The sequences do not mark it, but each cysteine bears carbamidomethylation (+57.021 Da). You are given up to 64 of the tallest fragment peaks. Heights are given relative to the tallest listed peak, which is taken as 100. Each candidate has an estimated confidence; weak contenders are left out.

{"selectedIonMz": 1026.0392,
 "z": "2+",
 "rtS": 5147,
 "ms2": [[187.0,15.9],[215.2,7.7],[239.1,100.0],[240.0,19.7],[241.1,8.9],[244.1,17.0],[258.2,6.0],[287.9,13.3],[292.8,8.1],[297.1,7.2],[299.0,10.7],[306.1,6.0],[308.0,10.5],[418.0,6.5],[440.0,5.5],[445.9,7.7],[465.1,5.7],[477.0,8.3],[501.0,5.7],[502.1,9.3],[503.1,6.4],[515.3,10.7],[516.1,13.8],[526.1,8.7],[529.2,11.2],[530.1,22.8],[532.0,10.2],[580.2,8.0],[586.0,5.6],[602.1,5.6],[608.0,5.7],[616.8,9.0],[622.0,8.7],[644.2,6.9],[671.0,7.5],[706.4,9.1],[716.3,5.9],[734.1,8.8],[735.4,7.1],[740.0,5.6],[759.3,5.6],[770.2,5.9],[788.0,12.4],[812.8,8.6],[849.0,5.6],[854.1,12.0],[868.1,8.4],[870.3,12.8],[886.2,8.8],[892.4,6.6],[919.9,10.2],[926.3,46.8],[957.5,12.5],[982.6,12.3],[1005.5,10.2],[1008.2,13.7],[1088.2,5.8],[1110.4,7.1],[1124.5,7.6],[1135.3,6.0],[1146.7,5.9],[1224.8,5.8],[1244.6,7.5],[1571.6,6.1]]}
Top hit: TISDVKDESNLYDTLIPK
Probability correct: 30%
Other candidates: none found
Peaks accounted for:
- y9-18^2+, 530.1
- y2, 244.1
- a2, 187.0
- b5, 516.1
- b8-18, 870.3
- b9-18, 957.5
- b2, 215.2
- b6, 644.2
- y10-17, 1146.7
- b7, 759.3

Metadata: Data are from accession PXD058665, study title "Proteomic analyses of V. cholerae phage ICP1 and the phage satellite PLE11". Organisms in this study: Vibrio cholerae O1 biovar El Tor str. N16961 and Vibrio phage ICP1_2006_E. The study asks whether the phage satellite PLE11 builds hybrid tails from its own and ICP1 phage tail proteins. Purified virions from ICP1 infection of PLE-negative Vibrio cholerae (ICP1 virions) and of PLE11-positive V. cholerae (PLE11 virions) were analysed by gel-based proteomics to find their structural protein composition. Virions purified by micellar extraction, centrifugation and gel filtration; pooled fractions run on SDS-PAGE, lanes cut and trypsin digested in gel; nanoLC C18 140-min gradient, Orbitrap Fusion Lumos data-dependent top-20 MS/MS; PEAKS search. Recorded for this sample: strain: ICP1_2006_Dha_E deltaCRISPR deltacas2-3; material: purified ICP1 virions; genotype: PLE-negative host; treatment: infection with ICP1_2006_Dha_E deltaCRISPR deltacas2-3 at MOI 2.5. Proteolysis was carried out with trypsin. MS instrument: Orbitrap Fusion Lumos | fragmentation: HCD. MS2 resolution: low (0.5 m/z tolerance).